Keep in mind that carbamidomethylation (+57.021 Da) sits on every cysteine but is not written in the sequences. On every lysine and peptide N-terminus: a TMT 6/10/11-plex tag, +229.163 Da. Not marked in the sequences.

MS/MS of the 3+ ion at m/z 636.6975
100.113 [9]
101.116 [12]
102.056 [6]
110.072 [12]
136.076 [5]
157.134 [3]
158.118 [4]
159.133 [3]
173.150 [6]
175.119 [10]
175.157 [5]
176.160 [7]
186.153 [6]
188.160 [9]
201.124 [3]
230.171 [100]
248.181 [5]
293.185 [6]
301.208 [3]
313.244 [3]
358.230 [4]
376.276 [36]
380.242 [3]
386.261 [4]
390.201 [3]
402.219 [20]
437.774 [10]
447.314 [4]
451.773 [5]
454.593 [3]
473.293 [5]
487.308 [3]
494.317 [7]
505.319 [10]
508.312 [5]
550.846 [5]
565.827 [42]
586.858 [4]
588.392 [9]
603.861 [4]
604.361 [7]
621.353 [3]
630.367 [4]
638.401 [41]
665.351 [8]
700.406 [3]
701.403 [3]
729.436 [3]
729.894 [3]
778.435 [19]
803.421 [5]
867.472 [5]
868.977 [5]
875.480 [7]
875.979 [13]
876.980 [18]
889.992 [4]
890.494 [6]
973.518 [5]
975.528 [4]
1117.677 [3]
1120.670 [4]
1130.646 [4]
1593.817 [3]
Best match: GDKE[Methyl]LDLCEK, probability 0.90
Modified residues: methylation on E4; Calculated monoisotopic mass: 1907.0642 Da; Explained intensity: 45%; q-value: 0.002; Protein match: Titin (Ttn, A2ASS6); Residues: 30873-30882; Protein's organism: Mus musculus; Observed mass: 1907.071 Da; Stretches of unproven order: G1-D2
Peak assignments:
100.113 [9] [?]
101.116 [12] [?]
102.056 [6] [imm. E]
110.072 [12] [?]
136.076 [5] [?]
157.134 [3] [?]
158.118 [4] [?]
159.133 [3] [?]
173.150 [6] [?]
175.119 [10] [?]
175.157 [5] [?]
176.160 [7] [?]
186.153 [6] [?]
188.160 [9] [?]
201.124 [3] [?]
230.171 [100] [cleaved tag]
248.181 [5] [?]
293.185 [6] [?]
301.208 [3] [?]
313.244 [3] [?]
358.230 [4] [?]
376.276 [36] [y(1)]
380.242 [3] [b(3)^2]
386.261 [4] [?]
390.201 [3] [?]
402.219 [20] [b(2)]
437.774 [10] [?]
447.314 [4] [?]
451.773 [5] [b(4)^2]
454.593 [3] [?]
473.293 [5] [?]
487.308 [3] [y(2)-H2O]
494.317 [7] [?]
505.319 [10] [y(2)]
508.312 [5] [b(5)^2]
550.846 [5] [?]
565.827 [42] [b(6)^2]
586.858 [4] [?]
588.392 [9] [?]
603.861 [4] [?]
604.361 [7] [?]
621.353 [3] [?]
630.367 [4] [?]
638.401 [41] [?]
665.351 [8] [y(3)]
700.406 [3] [?]
701.403 [3] [?]
729.436 [3] [int DKE[Methyl]L]
729.894 [3] [?]
778.435 [19] [y(4)]
803.421 [5] [?]
867.472 [5] [?]
868.977 [5] [?]
875.480 [7] [?]
875.979 [13] [?]
876.980 [18] [?]
889.992 [4] [?]
890.494 [6] [?]
973.518 [5] [?]
975.528 [4] [?]
1117.677 [3] [?]
1120.670 [4] [?]
1130.646 [4] [b(6)]
1593.817 [3] [?]

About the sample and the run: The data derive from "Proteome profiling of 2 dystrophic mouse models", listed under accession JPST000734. This one is from Mus musculus. Conditions of this sample: strain: C57BL/6 background; material: tibialis anterior muscle; health: mixed: healthy and Duchenne muscular dystrophy models; time: 16 weeks of age; multiplexed genotypes: wild type, mdx, mdx52 (3 mice each); fraction: IEF fraction 55. Enzymatic digestion was performed using trypsin. Fragmentation: HCD; instrument: Q Exactive.